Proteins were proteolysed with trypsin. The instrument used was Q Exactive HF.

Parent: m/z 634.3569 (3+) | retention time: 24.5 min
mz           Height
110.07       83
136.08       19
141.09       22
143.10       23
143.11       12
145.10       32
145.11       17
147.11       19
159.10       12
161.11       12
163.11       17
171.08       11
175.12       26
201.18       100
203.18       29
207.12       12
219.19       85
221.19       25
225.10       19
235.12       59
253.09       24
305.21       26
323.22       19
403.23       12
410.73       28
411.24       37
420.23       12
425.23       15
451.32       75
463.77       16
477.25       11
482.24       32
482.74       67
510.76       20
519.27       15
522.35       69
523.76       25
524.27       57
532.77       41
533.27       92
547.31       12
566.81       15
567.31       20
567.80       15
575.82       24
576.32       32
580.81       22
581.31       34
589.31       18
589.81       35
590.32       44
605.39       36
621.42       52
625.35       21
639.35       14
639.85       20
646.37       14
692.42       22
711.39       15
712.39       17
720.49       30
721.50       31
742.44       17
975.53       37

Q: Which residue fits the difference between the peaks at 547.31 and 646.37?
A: Taking the difference yields 99.06, in agreement with valine (V), residue mass 99.07.

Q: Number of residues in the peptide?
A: A total of 12 residues.

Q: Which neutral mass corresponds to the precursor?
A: Neutral mass: 1900.049 Da; formula: (m/z − 1.00728) × 3.

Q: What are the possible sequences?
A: (+304.21)-NQVLTDPHSPGK(+304.21)
Conf.: secure, 98%
Alternatives: none found

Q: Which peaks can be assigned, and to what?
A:
110.07  imm(H)
305.21  tag ion
451.32  y1
463.77  y6++
547.31  b2
605.39  y3
639.85  b9-H2O++
646.37  b3
692.42  y4
742.44  b4-NH3
975.53  b6

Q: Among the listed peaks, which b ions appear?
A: b2, b3 and b6.

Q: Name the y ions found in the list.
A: y1, y3, y4 and y6.